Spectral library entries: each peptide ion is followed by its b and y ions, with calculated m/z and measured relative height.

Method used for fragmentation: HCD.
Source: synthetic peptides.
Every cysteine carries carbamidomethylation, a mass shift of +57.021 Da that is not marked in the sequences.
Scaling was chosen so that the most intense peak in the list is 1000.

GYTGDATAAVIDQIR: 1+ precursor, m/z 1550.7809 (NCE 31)
1) [175.12, 210] [y(1)]
2) [288.20, 40] [y(2)]
3) [416.26, 1000] [y(3)]
4) [531.29, 50] [y(4)]
5) [565.23, 10] [b(6)]
6) [644.37, 20] [y(5)]
7) [743.44, 20] [y(6)]
8) [808.35, 40] [b(9)]
9) [814.48, 30] [y(7)]
10) [885.52, 30] [y(8)]
11) [907.42, 20] [b(10)]
12) [1020.50, 20] [b(11)]
13) [1057.60, 400] [y(10)]

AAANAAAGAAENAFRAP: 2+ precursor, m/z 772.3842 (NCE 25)
1) [116.07, 50] [y(1)]
2) [143.08, 70] [b(2)]
3) [187.11, 90] [y(2)]
4) [214.12, 60] [b(3)]
5) [328.16, 270] [b(4)]
6) [343.21, 190] [y(3)]
7) [399.20, 410] [b(5)]
8) [470.24, 290] [b(6)]
9) [490.28, 200] [y(4)]
10) [541.27, 200] [b(7)]
11) [561.31, 90] [y(5)]
12) [573.29, 20] [y(12)^2+]
13) [598.29, 100] [b(8)]
14) [608.81, 30] [y(13)^2+]
15) [669.33, 140] [b(9)]
16) [675.36, 150] [y(6)]
17) [679.33, 230] [b(15)^2+]
18) [701.35, 40] [y(15)^2+]
19) [714.85, 330] [b(16)^2+]
20) [740.37, 90] [b(10)]
21) [804.40, 210] [y(7)]
22) [869.41, 30] [b(11)]
23) [875.44, 430] [y(8)]
24) [946.47, 190] [y(9)]
25) [1003.50, 1000] [y(10)]
26) [1054.49, 90] [b(13)]
27) [1074.53, 780] [y(11)]
28) [1145.57, 560] [y(12)]
29) [1201.56, 40] [b(14)]
30) [1216.61, 160] [y(13)]
31) [1357.66, 80] [b(15)]
32) [1428.70, 20] [b(16)]

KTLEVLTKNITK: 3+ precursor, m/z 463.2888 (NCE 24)
1) [147.11, 110] [y(1)]
2) [230.15, 40] [b(2)]
3) [248.16, 40] [y(2)]
4) [302.19, 20] [y(5)^2+]
5) [352.72, 80] [y(6)^2+]
6) [393.24, 10] [b(7)^2+]
7) [409.26, 60] [y(7)^2+]
8) [457.29, 600] [b(8)^2+]
9) [458.79, 180] [y(8)^2+]
10) [472.28, 80] [b(4)]
11) [475.29, 90] [y(4)]
12) [514.31, 30] [b(9)^2+]
13) [523.32, 70] [y(9)^2+]
14) [570.85, 50] [b(10)^2+]
15) [571.34, 210] [b(5)]
16) [579.86, 290] [y(10)^2+]
17) [603.38, 90] [y(5)]
18) [621.38, 170] [b(11)^2+]
19) [630.38, 1000] [y(11)^2+]
20) [684.43, 60] [b(6)]
21) [704.43, 220] [y(6)]
22) [785.48, 30] [b(7)]
23) [817.51, 70] [y(7)]
24) [916.58, 30] [y(8)]
25) [1045.63, 40] [y(9)]

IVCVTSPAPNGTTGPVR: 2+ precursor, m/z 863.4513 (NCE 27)
1) [175.12, 20] [y(1)]
2) [213.16, 80] [b(2)]
3) [371.24, 20] [y(3)]
4) [373.19, 360] [b(3)]
5) [428.26, 40] [y(4)]
6) [449.74, 20] [y(9)^2+]
7) [472.26, 70] [b(4)]
8) [529.31, 30] [y(5)]
9) [533.79, 50] [y(11)^2+]
10) [573.31, 50] [b(5)]
11) [577.30, 30] [y(12)^2+]
12) [630.36, 10] [y(6)]
13) [660.34, 40] [b(6)]
14) [687.38, 30] [y(7)]
15) [757.38, 30] [y(15)^2+]
16) [828.43, 20] [b(8)]
17) [898.47, 270] [y(9)]
18) [969.51, 50] [y(10)]
19) [1066.56, 1000] [y(11)]
20) [1153.60, 400] [y(12)]
21) [1254.64, 490] [y(13)]
22) [1353.71, 110] [y(14)]
23) [1513.74, 40] [y(15)]

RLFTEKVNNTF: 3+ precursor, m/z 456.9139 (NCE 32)
1) [166.09, 1000] [y(1)]
2) [267.13, 110] [y(2)]
3) [270.19, 310] [b(2)]
4) [417.26, 430] [b(3)]
5) [437.76, 120] [b(7)^2+]
6) [494.78, 210] [b(8)^2+]
7) [518.31, 190] [b(4)]
8) [551.80, 190] [b(9)^2+]
9) [602.33, 70] [b(10)^2+]
10) [647.35, 670] [b(5)]
11) [775.45, 140] [b(6)]
12) [874.51, 40] [b(7)]

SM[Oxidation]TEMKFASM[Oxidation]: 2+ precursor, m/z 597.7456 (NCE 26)
1) [166.05, 620] [y(1)]
2) [235.07, 600] [b(2)]
3) [253.09, 670] [y(2)]
4) [324.12, 60] [y(3)]
5) [336.12, 140] [b(3)]
6) [465.16, 100] [b(4)]
7) [471.19, 80] [y(4)]
8) [471.71, 70] [b(8)^2+]
9) [480.71, 10] [y(8)^2+]
10) [554.23, 30] [y(9)^2+]
11) [596.21, 50] [b(5)]
12) [599.29, 190] [y(5)]
13) [724.30, 20] [b(6)]
14) [730.33, 360] [y(6)]
15) [859.37, 300] [y(7)]
16) [871.37, 60] [b(7)]
17) [942.41, 390] [b(8)]
18) [960.42, 1000] [y(8)]
19) [1029.44, 150] [b(9)]

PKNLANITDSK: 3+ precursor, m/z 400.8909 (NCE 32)
1) [147.11, 380] [y(1)]
2) [225.61, 20] [y(4)^2+]
3) [226.15, 410] [b(2)]
4) [234.14, 1000] [y(2)]
5) [282.16, 20] [y(5)^2+]
6) [319.68, 40] [b(6)^2+]
7) [340.20, 130] [b(3)]
8) [349.17, 330] [y(3)]
9) [450.22, 830] [y(4)]
10) [453.28, 120] [b(4)]
11) [524.32, 160] [b(5)]
12) [563.30, 220] [y(5)]
13) [638.36, 170] [b(6)]
14) [677.35, 160] [y(6)]
15) [748.38, 20] [y(7)]
16) [751.45, 10] [b(7)]